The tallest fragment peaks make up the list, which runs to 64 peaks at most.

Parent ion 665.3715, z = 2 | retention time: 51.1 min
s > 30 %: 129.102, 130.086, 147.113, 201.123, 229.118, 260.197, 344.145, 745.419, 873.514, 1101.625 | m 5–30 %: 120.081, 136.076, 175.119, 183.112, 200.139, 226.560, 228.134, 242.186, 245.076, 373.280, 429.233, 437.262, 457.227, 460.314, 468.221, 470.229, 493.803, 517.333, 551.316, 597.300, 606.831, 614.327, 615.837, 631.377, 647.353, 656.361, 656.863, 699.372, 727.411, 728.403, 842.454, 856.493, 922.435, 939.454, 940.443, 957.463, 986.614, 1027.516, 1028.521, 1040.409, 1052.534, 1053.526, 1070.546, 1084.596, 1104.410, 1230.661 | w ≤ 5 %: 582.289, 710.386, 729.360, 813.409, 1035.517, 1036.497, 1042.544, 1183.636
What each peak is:
ion	m/z
y1+ +K	147.113
y2+ +I	260.197
y3+ +L	373.280
y4+ +S	460.314
y5+ +G	517.333
y6+ +N	631.377
y7+ +N	745.419
y8+ +K	873.514
y8++	437.262
y9++ +L	493.803
y10+ +D	1101.625
y10++	551.316
y11+ +E	1230.661
y11++	615.837
b2+ +VE	229.118
b3+ +D	344.145
b4+ +L	457.227
b6+ +KN	699.372
b7+ +N	813.409
b9+ +GS	957.463
b10+ +L	1070.546
b11+ +I	1183.636
y1-H2O+	129.102
y1-NH3+	130.086
y2-H2O+	242.186
y7-H2O+	727.411
y8-NH3+	856.493
y10-NH3+	1084.596
y11-H2O++	606.831
b9-H2O+	939.454
b9-NH3+	940.443
b9-H2O++	470.229
b10-H2O+	1052.534
b10-NH3+	1053.526
a2+	201.123
a4+	429.233
prec-H2O++	656.361
prec-NH3++	656.863
internal ED	245.076
Proposed peptide: VEDLKNNGSLIK
Posterior probability: 0.99
Molecular formula: C57H100N16O20
Calculated monoisotopic mass: 1328.7300 Da
Intensity explained: 83%
Cleavages seen: 11 of 11
Cleavage: one end was not made by the enzyme

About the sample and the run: Sample source (organism): Fervidobacterium pennivorans DSM 9078. Conditions of this sample: strain: DSM 9078; genome: CP003260. Digestion was done with trypsin. Instrument used: Orbitrap Exploris 480.